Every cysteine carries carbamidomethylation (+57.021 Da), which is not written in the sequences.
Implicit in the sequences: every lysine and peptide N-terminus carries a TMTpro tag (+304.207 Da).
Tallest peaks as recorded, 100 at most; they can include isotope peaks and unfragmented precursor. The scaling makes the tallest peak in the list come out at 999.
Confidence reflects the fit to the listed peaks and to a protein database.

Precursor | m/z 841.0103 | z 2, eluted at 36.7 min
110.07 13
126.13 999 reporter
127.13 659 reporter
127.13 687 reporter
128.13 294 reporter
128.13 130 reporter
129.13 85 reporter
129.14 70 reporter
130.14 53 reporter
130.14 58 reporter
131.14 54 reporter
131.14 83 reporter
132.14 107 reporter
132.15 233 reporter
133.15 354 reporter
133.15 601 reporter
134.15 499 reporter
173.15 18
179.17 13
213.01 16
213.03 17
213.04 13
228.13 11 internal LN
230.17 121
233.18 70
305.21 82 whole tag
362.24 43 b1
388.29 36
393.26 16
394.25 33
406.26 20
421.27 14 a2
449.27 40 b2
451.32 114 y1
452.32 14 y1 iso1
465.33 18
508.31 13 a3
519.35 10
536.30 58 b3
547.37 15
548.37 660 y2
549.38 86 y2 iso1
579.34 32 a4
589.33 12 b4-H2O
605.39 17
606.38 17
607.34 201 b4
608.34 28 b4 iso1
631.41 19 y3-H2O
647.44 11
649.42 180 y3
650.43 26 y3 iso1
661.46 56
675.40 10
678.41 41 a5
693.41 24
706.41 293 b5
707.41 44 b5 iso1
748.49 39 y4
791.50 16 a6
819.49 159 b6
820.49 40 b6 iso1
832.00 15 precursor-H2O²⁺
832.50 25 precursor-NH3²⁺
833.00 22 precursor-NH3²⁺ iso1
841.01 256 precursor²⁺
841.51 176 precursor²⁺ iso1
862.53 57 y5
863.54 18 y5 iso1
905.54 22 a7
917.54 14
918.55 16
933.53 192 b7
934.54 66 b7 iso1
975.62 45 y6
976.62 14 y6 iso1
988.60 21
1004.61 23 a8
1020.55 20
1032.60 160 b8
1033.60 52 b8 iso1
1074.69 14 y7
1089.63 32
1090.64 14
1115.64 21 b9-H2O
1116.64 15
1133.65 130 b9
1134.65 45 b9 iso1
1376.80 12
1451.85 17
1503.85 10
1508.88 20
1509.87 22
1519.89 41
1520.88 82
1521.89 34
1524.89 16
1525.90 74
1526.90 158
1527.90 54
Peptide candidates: {"GSSAVLNVTPK": "very high, 99%"}
Mods: only the fixed ones
Chemical formula: C62[13C]14H131N15[15N]4O22
Matched intensity: 87%
Cleavages seen: 10 of 10
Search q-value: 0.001
Protein: DENN domain-containing protein 3 (DENND3, A2RUS2)
Position in protein: 501-511
Protein's organism: Homo sapiens

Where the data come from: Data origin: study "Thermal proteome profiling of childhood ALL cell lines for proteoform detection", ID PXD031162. The sample comes from Homo sapiens. The sample: material: cells; health: childhood B cell precursor acute lymphoblastic leukemia; extract: soluble protein after heat treatment; fraction: 56. Proteolysis was carried out with trypsin. The measurements used Q Exactive HF as the mass spectrometer and HCD for fragmentation.